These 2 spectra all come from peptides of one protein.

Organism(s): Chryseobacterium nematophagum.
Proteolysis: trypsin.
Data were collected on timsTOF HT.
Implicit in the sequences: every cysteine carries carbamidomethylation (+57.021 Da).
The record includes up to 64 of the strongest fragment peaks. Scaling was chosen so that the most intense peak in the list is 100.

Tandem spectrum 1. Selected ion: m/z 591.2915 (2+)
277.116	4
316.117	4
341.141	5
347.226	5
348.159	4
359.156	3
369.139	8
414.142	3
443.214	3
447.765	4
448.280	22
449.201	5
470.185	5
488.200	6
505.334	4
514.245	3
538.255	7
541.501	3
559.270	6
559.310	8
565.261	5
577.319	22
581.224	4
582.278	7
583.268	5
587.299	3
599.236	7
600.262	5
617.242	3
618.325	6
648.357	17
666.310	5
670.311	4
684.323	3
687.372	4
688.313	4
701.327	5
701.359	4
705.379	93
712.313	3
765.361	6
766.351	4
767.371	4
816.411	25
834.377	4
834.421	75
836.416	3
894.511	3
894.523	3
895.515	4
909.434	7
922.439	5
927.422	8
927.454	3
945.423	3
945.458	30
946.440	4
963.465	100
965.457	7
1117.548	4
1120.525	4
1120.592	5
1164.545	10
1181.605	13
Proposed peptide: AFEEGAETLSK, probability 0.99
Peak assignments: y3 = 347.226, y4 = 448.280, y5 = 577.319, y6 = 648.357, y7 = 705.379, y8 = 834.421, y9 = 963.465, b3 = 348.159, y5-18 = 559.310, y7-18 = 687.372, y8-18 = 816.411, y9-18 = 945.458, y9-17 = 946.440, p-18^2 = 582.278, internal-FE = 277.116, internal-EEG = 316.117, internal-GAET = 359.156

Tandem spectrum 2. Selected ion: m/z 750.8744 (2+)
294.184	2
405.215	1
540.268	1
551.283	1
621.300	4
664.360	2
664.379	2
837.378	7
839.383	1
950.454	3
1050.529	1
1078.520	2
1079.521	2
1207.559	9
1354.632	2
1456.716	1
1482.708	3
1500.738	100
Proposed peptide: VRYSDTDLQEFK, probability 0.99
Peak assignments: y2 = 294.184, y4 = 551.283, y5 = 664.360, b5 = 621.300, b7 = 837.378, b8 = 950.454, b9 = 1078.520, b10 = 1207.559, b11 = 1354.632, y3-18 = 405.215, a9 = 1050.529, p = 1500.738

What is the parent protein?
TraR/DksA family transcriptional regulator (D1631_04570, A0A3M7TCP6).

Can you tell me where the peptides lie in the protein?
VRYSDTDLQEFK (6-17), AFEEGAETLSK (55-65).

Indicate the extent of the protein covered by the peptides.
23 of 126 residues (18%).